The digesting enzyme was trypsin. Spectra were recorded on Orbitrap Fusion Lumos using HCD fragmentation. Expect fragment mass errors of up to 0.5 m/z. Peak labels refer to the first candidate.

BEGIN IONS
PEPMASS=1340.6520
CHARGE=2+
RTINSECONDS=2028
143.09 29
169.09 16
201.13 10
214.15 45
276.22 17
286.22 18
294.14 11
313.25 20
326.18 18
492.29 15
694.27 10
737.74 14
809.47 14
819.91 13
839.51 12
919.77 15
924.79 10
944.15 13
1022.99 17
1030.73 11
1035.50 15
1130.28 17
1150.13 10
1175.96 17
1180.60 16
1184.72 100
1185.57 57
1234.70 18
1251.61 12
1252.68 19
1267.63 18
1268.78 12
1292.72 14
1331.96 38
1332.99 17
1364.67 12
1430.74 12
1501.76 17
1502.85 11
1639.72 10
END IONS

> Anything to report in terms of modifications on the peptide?
Nope.

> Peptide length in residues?
24 residues.

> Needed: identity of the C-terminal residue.
Lysine, K.

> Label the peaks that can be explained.
1184.72 = y20^2, 214.15 = b3, 1331.96 = prec-18^2, 143.09 = b2, 313.25 = b4, 1267.63 = b23^2, 1501.76 = y13, 276.22 = y2, 492.29 = y4, 1035.50 = y9, 819.91 = y14^2, 1251.61 = y11, 1364.67 = y12, 1502.85 = y13 isotope, 694.27 = y6

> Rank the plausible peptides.
AAAVPVEFKEHHLSEVQNMASEEK
Probability: 99%

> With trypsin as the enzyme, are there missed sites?
Yes: after K9 (1 in all).

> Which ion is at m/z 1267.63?
Identity of m/z 1267.63: b23^2 - the first 23 residues (AAAVPVEFKEHHLSEVQNMASEE), charge 2+.

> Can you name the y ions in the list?
y2, y4, y6, y9, y11, y12, y13, y14 and y20.